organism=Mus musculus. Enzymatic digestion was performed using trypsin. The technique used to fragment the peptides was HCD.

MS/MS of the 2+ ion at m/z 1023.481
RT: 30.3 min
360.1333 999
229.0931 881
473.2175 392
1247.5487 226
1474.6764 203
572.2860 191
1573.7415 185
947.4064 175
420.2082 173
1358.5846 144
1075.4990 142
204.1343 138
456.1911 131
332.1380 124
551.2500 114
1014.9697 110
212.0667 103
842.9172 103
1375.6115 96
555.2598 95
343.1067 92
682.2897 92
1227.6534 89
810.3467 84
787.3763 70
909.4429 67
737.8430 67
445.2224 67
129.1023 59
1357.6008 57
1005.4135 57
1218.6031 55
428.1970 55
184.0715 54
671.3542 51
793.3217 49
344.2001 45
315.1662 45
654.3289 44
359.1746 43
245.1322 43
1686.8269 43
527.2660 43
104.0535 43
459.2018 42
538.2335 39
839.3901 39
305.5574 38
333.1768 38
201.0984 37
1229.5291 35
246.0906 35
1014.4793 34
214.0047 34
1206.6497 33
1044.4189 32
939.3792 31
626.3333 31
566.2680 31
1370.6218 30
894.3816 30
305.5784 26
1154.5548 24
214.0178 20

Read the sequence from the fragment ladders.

The neutral mass of the precursor (m/z 1023.481, 2+) is 2044.947 Da.

Reading from the C-terminal end, the y series starts at water plus a proton (19.018):
y2 204.1343: +185.1165 = a gap that fits G + K (order open)
y3 333.1768: +129.0425 = E
y4 420.2082: +87.0314 = S
y5 551.2500: +131.0418 = M
y6 682.2897: +131.0397 = M
y7 810.3467: +128.0570 = Q
y8 947.4064: +137.0597 = H
y9 1075.4990: +128.0926 = K
y11 1247.5487: +172.0497 = a gap that fits D + G (order open)
y12 1375.6115: +128.0628 = Q
y13 1474.6764: +99.0649 = V
y14 1573.7415: +99.0651 = V
y15 1686.8269: +113.0854 = L/I
From the last y ion up to MH+: 359.13 = a gap, not read here

b ladder from the N-terminus, baseline proton = 1.007:
b2 229.0931: +228.0858 = a gap that fits M + P, or N + N (order open)
b3 360.1333: +131.0402 = M
b4 473.2175: +113.0842 = L/I
b5 572.2860: +99.0685 = V
b6 671.3542: +99.0682 = V

From these steps alone: [228.0858]MLVVQ[172.0497]KHQMMSE[185.1165]. Leu and Ile weigh the same, so both are written L.

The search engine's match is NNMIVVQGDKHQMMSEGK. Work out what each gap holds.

Gap 228.0858 -> NN (228.086)
Gap 172.0497 -> GD (172.048)
Gap 185.1165 -> GK (185.116)
The whole peptide comes to 2044.949 Da, against 2044.947 measured.

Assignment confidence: 0.99
Ions assigned: [(360.1333, "b3+"), (229.0931, "b2+"), (473.2175, "b4+"), (1247.5487, "y11+"), (1474.6764, "y13+"), (572.2860, "b5+"), (1573.7415, "y14+"), (947.4064, "y8+"), (420.2082, "y4+"), (1358.5846, "y12-NH3+"), (1075.4990, "y9+"), (204.1343, "y2+"), (456.1911, "b4-NH3+"), (332.1380, "a3+"), (551.2500, "y5+"), (1014.9697, "p-NH3++"), (212.0667, "b2-NH3+"), (1375.6115, "y12+"), (555.2598, "b5-NH3+"), (343.1067, "b3-NH3+"), (682.2897, "y6+"), (810.3467, "y7+"), (787.3763, "y14++"), (909.4429, "y16++"), (737.8430, "y13++"), (445.2224, "a4+"), (129.1023, "y1-H2O+"), (1357.6008, "y12-H2O+"), (1218.6031, "b11-H2O+"), (671.3542, "b6+"), (793.3217, "y7-NH3+"), (344.2001, "internal MIV"), (315.1662, "y3-H2O+"), (654.3289, "b6-NH3+"), (359.1746, "internal NMI"), (245.1322, "internal MI"), (1686.8269, "y15+"), (104.0535, "imm M"), (333.1768, "y3+"), (201.0984, "a2+"), (1229.5291, "y11-H2O+"), (246.0906, "internal NM"), (1014.4793, "p-H2O++")]